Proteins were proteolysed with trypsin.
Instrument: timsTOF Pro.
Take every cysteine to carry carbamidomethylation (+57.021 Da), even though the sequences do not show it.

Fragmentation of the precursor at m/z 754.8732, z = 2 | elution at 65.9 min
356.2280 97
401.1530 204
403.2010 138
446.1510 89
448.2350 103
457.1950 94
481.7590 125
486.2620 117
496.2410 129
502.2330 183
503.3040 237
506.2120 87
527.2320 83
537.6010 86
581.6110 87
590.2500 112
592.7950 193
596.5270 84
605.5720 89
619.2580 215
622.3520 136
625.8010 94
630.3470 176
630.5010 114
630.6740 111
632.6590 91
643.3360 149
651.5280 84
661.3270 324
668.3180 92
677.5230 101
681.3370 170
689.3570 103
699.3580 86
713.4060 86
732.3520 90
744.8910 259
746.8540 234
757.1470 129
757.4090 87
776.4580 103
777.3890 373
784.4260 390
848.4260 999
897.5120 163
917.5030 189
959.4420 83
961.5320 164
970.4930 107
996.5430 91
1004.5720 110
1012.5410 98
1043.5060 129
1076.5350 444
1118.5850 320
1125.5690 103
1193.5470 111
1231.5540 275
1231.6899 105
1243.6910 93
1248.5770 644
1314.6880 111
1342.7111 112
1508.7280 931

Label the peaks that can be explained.
777.3890 y6; 848.4260 y7; 1076.5350 y9; 1248.5770 y11; 681.3370 y12²⁺; 732.3520 b7; 784.4260 y7-CH4SO; 897.5120 y8-CH4SO; 1012.5410 y9-CH4SO; 1231.5540 y11-NH3; 1508.7280 p

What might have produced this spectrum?
* FLGDDIAM(+15.99)QVVER, near certain

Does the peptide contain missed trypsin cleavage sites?
No missed sites.

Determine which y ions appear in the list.
y6, y7, y9, y11 and y12.